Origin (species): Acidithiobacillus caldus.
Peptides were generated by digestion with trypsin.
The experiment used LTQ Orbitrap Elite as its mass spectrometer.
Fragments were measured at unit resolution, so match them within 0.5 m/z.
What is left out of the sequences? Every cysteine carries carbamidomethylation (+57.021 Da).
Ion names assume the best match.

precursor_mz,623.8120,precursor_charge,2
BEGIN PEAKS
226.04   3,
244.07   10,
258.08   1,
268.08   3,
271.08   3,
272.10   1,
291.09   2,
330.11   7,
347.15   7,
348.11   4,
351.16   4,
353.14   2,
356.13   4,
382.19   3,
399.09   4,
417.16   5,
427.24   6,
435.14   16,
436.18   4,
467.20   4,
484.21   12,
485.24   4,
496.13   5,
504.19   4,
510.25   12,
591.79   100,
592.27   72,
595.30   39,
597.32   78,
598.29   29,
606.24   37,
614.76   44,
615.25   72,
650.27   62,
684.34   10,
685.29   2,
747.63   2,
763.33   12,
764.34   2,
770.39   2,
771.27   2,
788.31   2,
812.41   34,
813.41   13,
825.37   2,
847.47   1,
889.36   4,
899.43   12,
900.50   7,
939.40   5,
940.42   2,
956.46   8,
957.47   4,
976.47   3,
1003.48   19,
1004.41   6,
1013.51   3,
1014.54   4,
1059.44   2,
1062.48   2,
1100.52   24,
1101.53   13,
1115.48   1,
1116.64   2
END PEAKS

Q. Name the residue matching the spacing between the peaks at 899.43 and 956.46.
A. The difference is 57.03, which corresponds to glycine (G), residue mass 57.02.

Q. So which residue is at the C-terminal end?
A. Q (glutamine).

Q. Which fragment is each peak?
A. 291.09: y3, 348.11: y4, 435.14: y5, 650.27: y7, 763.33: y8, 976.47: y10, 271.08: b2, 484.21: b4, 597.32: b5, 684.34: b6, 812.41: b7, 899.43: b8, 956.46: b9, 1013.51: b10, 1100.52: b11, 330.11: y4-H2O, 417.16: y5-H2O, 467.20: b4-NH3, 939.40: b9-NH3, 615.25: precursor-H2O++, 436.18: y5 isotope, 485.24: b4 isotope, 598.29: b5 isotope, 685.29: b6 isotope, 764.34: y8 isotope, 813.41: b7 isotope, 900.50: b8 isotope, 940.42: b9-NH3 isotope, 957.47: b9 isotope, 1101.53: b11 isotope

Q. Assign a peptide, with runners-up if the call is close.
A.
* NRNVISQSGGSQ 0.99

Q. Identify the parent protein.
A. Probable inorganic carbon transporter subunit DabB (dabB, A0A1E7YT36), residues 553 to 564.

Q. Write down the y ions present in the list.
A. y3, y4, y5, y7, y8 and y10.

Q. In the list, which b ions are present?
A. b2, b4, b5, b6, b7, b8, b9, b10 and b11.

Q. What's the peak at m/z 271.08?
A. The identity of the m/z 271.08 peak is b2: the first 2 residues (NR), charge 1+.